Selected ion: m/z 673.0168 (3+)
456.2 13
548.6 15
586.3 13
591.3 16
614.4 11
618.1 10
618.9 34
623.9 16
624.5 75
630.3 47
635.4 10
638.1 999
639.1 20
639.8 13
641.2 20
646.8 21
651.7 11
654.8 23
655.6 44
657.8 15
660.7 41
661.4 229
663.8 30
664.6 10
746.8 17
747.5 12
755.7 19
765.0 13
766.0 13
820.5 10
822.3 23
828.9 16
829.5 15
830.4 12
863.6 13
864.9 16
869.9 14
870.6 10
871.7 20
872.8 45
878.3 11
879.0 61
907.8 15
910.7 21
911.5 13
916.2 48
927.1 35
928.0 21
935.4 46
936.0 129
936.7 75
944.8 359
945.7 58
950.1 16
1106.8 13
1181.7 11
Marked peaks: y17++ = 944.8 | b15++ = 822.3 | b16++ +L = 879.0 | b17-H2O++ = 927.1 | b17++ or y17-H2O++ = 936.0
Proposed sequence: KGSSFQTVSALHREN[+0.9840]LNK 60% or KGSSFQTVSALHRENLN[+0.9840]K 15% or KGSSFQ[+0.9840]TVSALHRENLNK 5%
Same sequence; the site is what is uncertain.

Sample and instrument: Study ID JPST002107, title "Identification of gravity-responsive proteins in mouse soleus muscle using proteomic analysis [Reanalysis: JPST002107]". The biological source of the sample is Mus musculus. Proteins were proteolysed with trypsin. For these measurements the instrument was LTQ Orbitrap Elite and fragmentation was done by CID. Fragments were measured at unit resolution, so match them within 0.5 m/z.